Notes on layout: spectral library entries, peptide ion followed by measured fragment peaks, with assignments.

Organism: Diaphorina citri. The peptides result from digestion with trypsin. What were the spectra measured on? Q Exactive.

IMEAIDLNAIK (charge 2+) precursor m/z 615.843
86.097=100 immonium L/I,
217.137=86 a2,
169.133=68,
986.551=33 y9,
245.131=23 b2,
129.102=19 y1-H2O,
673.385=18 y6,
147.113=18 y1,
104.053=17 immonium M,
136.075=16,
92.024=15,
110.072=15,
101.071=13,
233.095=11,
414.200=11 internal DLNA,
558.365=11 y5,
857.503=10 y8,
650.377=10,
987.542=10,
786.464=10 y7,
201.123=9,
120.081=9,
1067.986=8,
175.119=8,
223.107=8,
445.277=8 y4,
313.186=7,
318.462=7,
549.259=7,
243.453=7,
124.112=6,
88.535=6,
549.357=6
Est. probability: 99%

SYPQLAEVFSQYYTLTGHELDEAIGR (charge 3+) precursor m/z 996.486
226.119=100 internal PQ,
913.457=53 y24 3+ 13C,
1200.574=45,
1257.131=42,
339.202=41 internal PQL,
1096.537=33 y10,
1197.589=33 y11,
1100.546=30,
1050.506=29 y18 2+,
223.108=29 a2,
545.305=27 y5,
913.124=24 y24 3+,
1411.724=23 y13,
1097.554=22,
907.775=22,
539.282=21 internal PQLAE,
1257.609=21,
773.415=20 y7,
1574.780=19 y14,
1256.613=18 y22 2+,
1164.557=18 b20 2+,
1310.668=16 y12,
976.972=15 y17 2+,
1369.676=13,
410.240=13 internal PQLA,
1200.084=13 y21 2+,
1738.852=13,
1408.823=13,
1407.820=12,
638.347=12 internal PQLAEV,
660.330=12 b6,
1039.518=12 y9,
416.264=11 y4,
232.141=11 y2,
902.455=11 y8,
571.287=10 b5-H2O,
1100.036=10 y19 2+,
1312.635=10,
706.356=9 y13 2+,
1250.126=9,
907.449=9,
869.417=8 y15 2+,
787.895=8 y14 2+,
1739.831=8,
251.102=8 b2,
875.430=8,
3024.030=8,
774.385=7,
785.411=7,
2052.370=7,
414.274=7,
877.444=7,
300.155=7 internal AEV,
924.954=7,
1134.568=7,
1105.601=7,
357.177=7,
226.140=7,
1633.125=7,
655.828=7,
215.138=7 internal TL,
642.323=6 b6-H2O,
1118.536=6,
1101.564=6
Est. probability: 99%